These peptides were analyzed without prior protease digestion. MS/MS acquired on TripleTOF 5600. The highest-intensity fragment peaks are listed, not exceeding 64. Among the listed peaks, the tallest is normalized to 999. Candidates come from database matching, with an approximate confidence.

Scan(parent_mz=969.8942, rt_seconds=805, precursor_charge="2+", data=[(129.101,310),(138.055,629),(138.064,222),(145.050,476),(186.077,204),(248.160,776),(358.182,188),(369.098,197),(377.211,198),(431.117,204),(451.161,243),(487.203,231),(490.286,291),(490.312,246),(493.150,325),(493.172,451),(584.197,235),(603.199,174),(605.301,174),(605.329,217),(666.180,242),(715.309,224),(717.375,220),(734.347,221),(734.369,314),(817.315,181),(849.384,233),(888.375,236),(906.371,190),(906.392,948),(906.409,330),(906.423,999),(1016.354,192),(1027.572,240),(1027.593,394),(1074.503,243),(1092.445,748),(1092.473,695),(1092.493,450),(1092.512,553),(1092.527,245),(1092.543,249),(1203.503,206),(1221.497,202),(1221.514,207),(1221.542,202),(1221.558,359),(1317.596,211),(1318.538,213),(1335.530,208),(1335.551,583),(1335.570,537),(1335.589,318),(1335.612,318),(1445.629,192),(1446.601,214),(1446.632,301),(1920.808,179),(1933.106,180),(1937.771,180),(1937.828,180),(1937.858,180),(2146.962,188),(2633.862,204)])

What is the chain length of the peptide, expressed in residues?
Length: 16 residues.

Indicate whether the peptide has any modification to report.
No reportable modification.

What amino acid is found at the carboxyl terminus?
Lysine (K).

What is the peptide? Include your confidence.
MDDNQNEWGDEDLETK, very strong

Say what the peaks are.
y1-H2O	129.101
y2	248.160
EDLE internal	487.203
y4	490.286
y6	734.347
y7	849.384
y8	906.409
b8-NH3	1016.354
y9	1092.493
y10-H2O	1203.503
y10	1221.514
y11-NH3	1318.538
y11	1335.570
y12-H2O	1445.629
y12-NH3	1446.601
y12-H2O isotope	1446.632

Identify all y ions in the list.
y2, y4, y6, y7, y8, y9, y10 and y11.

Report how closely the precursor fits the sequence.
Theory gives m/z 969.8865; the error is then +7.9 ppm.

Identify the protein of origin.
Neurogenic locus notch homolog protein 1 (NOTCH1, P46531), residues 1806 to 1821.